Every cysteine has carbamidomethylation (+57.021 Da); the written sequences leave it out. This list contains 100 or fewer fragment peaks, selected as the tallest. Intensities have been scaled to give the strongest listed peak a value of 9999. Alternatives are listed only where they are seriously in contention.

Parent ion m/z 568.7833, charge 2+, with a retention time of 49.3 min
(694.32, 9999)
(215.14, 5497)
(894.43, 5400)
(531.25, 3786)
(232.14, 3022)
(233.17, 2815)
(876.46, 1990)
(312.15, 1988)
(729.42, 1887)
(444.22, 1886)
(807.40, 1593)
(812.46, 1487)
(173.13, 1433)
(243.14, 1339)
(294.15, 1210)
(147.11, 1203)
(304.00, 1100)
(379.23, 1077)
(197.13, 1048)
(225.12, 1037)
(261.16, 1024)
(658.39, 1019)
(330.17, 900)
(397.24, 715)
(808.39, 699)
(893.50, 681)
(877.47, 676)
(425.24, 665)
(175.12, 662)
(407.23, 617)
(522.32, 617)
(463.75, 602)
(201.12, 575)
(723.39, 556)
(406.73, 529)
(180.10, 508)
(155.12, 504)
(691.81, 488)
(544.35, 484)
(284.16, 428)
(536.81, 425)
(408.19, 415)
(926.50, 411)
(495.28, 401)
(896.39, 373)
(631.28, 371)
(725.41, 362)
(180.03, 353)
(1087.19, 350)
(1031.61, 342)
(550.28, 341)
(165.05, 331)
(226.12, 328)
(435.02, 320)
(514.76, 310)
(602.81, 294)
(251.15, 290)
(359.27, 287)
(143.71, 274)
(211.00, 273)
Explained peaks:
* 175.12 = y1
* 232.14 = y2
* 444.22 = y4
* 531.25 = y5
* 694.32 = y6
* 807.40 = y7
* 894.43 = y8
* 243.14 = b2
* 330.17 = b3
* 225.12 = b2-H2O
* 312.15 = b3-H2O
* 425.24 = b4-H2O
* 215.14 = a2
* 173.13 = LS-CO internal
* 201.12 = LS internal
Peptide call: ELSIYSPDGR
Certainty: 0.99
Lower-ranked matches: n/a
Modifications: none
Formula: C49H77N13O18
Theoretical neutral mass: 1135.5510 Da
Precursor error: +1.0 ppm
Explained intensity: 56%
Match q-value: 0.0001
Protein: MICOS complex subunit (apool, Q58EI3)
Location: 40-49
Protein's organism: Danio rerio

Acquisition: Origin (species): Danio rerio. Outer segments isolated from dissected retinae, sucrose gradient enrichment, iST kit digestion (trypsin), iRT spike-in; nanoLC C18 (M-Class) on Q Exactive HF-X, DDA top20 HCD, label-free quantification. Conditions of this sample: material: photoreceptor outer segments (retina); genotype: bbs1 knockout; time: adult, 5 months; extract: sucrose gradient enriched outer segments. The digestion used trypsin. Which fragmentation method? HCD.